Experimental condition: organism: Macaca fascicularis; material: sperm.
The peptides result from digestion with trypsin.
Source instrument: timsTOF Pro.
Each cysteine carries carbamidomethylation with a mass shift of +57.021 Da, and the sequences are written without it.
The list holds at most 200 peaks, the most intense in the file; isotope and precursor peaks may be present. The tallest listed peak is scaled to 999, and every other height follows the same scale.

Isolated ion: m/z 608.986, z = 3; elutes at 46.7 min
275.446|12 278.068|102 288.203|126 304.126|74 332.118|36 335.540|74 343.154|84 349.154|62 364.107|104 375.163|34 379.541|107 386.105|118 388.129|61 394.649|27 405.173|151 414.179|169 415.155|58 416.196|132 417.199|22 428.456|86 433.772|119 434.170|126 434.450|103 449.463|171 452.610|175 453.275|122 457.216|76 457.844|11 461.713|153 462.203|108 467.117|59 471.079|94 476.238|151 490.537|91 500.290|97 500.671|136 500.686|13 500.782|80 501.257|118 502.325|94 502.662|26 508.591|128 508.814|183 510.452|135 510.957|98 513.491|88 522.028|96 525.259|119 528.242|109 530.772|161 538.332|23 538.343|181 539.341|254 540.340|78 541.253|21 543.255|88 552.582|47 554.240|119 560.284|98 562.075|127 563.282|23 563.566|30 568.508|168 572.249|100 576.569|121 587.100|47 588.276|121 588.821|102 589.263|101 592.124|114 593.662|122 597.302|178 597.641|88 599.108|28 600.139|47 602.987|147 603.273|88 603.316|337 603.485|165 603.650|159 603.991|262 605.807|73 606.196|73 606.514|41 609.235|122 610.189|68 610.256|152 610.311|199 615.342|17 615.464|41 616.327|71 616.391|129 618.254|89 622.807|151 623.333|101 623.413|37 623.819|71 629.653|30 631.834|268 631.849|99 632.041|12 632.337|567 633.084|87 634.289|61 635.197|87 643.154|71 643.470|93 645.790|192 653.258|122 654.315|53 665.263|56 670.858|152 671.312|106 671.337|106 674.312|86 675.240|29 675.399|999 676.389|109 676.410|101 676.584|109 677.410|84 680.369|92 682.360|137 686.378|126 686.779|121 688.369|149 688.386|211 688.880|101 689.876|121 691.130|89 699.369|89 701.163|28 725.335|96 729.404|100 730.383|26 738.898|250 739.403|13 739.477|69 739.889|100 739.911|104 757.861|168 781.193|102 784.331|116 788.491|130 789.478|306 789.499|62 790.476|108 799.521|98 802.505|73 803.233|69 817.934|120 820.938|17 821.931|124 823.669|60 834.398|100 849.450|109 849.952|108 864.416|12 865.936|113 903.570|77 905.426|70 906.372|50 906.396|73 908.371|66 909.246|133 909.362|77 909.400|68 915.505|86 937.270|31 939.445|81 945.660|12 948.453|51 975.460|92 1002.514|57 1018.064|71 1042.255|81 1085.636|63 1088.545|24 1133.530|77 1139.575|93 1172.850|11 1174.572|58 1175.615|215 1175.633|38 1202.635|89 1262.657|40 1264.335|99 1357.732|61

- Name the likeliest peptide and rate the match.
  QGYTLSCNLLHHLLR
Estimated probability: 0.99
Other candidates: none found

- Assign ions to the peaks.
  288.203 [y2], 332.118 [b3-NH3], 349.154 [b3], 538.343 [y4], 563.282 [b5], 602.987 [parent-H2O^3], 603.316 [parent-NH3^3], 603.650 [parent-NH3^3 M+1], 623.333 [y10-NH3^2], 631.849 [y10^2], 675.399 [y5], 688.386 [y11^2], 730.383 [y12-NH3^2], 738.898 [y12^2], 739.403 [y12^2 M+1], 788.491 [y6], 789.499 [y6 M+1], 906.372 [b8-H2O], 1133.530 [b10-NH3], 1175.633 [y9], 1262.657 [y10], 1357.732 [y11-H2O]

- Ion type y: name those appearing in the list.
  y2, y4, y5, y6, y9, y10, y11 and y12.

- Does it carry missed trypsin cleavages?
  Count: 0.